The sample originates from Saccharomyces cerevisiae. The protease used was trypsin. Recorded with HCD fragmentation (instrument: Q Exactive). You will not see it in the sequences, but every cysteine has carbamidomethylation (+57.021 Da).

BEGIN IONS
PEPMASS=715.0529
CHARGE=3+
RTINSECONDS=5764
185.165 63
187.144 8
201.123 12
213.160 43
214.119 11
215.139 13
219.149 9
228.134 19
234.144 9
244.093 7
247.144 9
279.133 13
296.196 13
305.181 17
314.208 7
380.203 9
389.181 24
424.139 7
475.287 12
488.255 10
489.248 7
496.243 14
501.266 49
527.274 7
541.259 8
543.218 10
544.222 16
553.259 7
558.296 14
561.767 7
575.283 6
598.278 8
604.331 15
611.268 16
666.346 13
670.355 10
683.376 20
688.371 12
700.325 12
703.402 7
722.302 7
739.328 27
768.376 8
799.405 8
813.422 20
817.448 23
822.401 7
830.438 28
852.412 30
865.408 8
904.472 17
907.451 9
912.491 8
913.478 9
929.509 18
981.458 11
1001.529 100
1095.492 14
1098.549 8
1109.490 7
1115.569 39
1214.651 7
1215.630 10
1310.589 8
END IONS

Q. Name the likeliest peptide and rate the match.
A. IVENAGVFVVNPSNVEAVASK
Est. probability: 99%

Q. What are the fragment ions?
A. y10 1001.529, a2 185.165, y10++ 501.266, b2 213.160, y11 1115.569, b8 830.438, y8 817.448, b8-NH3 813.422, b7 683.376, internal AGV 228.134, b9 929.509, y3 305.181, y9 904.472, y6 604.331, y11++ 558.296, b7-NH3 666.346, y5 475.287, internal VN 214.119, internal VF-CO 219.149, y2 234.144, internal VF 247.144, y11-NH3 1098.549, b9-NH3 912.491, b5 527.274, y12 1214.651, internal EN 244.093, y7 703.402, a3 314.208